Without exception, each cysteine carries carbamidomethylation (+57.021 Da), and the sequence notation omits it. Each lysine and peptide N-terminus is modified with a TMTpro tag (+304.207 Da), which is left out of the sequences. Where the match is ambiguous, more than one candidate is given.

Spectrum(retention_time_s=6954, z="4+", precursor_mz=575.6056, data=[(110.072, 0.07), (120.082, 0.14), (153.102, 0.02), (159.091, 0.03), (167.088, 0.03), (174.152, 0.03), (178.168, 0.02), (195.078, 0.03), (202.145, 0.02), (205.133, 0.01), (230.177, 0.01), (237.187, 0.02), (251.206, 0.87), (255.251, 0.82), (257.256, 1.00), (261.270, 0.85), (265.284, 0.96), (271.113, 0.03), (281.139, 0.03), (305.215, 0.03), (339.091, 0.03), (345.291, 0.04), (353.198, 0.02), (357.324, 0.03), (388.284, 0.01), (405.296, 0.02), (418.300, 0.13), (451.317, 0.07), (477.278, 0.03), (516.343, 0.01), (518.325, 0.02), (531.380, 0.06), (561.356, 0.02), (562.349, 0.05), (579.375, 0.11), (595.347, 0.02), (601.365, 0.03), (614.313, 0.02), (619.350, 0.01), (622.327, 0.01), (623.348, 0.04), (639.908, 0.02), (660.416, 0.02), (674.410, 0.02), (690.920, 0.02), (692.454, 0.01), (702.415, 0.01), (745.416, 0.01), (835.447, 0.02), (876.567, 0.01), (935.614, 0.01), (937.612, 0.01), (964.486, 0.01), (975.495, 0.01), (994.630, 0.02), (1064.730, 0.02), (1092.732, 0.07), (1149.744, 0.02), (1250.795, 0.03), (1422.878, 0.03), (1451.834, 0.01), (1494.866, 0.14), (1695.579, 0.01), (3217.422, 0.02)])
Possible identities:
1. LIEKGETDLIQK | 0.90
Formula: C85[13C]21H182N18[15N]6O30
Mass error: -2.1 ppm
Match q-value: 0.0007
Taxon: Cricetulus griseus
Order not fixed by the main ion series: T7-D8
Fragment annotation:
- whole tag, 305.215
- b1, 418.300
- y1, 451.317
- b2, 531.380
- y2-NH3, 562.349
- y2, 579.375
- y8-H2O++, 595.347
- b6++, 639.908
- b3, 660.416
- y3, 692.454
- a4, 1064.730
- b4, 1092.732
- b5, 1149.744
- b8, 1494.866

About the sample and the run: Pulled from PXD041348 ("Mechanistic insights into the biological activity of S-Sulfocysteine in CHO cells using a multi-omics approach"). The sample comes from Cricetulus griseus. Experimental condition: run type: fraction series; strain: CHO-K1 GS; material: cells; extract: tryptic peptides, high pH reversed-phase fraction; fraction: fraction 3. The digesting enzyme was trypsin. The instrument used was timsTOF Pro.